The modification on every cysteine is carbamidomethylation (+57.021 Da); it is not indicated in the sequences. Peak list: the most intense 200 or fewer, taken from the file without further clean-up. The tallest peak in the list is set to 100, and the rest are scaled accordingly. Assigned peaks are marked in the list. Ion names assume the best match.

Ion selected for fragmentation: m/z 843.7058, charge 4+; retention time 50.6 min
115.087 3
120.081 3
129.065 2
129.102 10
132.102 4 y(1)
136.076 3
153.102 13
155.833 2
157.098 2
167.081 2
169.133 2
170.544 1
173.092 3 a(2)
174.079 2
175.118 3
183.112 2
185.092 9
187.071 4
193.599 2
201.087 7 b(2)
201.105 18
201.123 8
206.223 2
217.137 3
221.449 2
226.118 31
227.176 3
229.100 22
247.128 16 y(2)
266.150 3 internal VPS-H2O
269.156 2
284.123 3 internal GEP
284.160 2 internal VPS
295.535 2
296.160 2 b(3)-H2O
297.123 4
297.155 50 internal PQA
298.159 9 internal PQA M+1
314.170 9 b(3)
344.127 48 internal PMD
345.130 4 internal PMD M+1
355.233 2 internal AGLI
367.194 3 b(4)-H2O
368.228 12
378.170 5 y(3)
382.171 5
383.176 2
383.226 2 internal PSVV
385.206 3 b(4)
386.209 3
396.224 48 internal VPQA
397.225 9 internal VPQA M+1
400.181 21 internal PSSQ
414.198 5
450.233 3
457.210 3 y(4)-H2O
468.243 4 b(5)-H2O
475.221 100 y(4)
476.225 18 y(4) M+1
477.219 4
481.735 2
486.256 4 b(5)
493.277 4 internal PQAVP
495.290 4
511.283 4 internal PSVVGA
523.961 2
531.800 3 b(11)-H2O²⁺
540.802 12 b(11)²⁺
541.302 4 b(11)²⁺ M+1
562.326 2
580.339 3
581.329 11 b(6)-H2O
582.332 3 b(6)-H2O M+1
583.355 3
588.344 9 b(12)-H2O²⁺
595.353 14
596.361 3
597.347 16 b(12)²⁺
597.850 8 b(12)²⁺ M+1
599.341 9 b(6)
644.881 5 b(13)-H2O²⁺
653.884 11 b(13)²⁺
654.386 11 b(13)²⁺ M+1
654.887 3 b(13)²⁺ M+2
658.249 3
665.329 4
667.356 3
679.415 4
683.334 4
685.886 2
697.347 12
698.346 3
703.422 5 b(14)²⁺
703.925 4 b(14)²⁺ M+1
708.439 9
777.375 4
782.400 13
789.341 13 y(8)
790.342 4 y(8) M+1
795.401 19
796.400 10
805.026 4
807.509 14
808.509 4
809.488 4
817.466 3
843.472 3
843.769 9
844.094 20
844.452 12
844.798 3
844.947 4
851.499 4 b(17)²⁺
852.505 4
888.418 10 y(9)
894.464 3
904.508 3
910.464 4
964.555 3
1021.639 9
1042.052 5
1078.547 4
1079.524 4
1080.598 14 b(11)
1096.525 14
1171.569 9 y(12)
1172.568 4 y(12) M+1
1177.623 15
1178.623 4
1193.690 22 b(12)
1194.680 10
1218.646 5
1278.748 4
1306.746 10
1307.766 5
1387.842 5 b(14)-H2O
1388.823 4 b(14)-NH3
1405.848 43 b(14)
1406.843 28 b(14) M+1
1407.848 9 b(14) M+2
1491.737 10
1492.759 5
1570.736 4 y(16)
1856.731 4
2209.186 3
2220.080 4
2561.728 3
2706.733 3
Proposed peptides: {"EALATLKPQAGLIVPQAVPSSQPSVVGAGEPMDL selected as M+1": "probable"}
Mods: none
Elemental formula: C149H248N38O48S
Share of listed intensity explained: 56%
Backbone bonds with an ion: 18 of 33
Species: Homo sapiens
Neutral mass: 3370.794 Da (M+1 peak)
Residues the ladder does not order: E1-A2, K7-G11, P15-A17, P19-Q22, P23-V25, G27-E30

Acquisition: The biological source of the sample is Homo sapiens. Fragmentation method: HCD.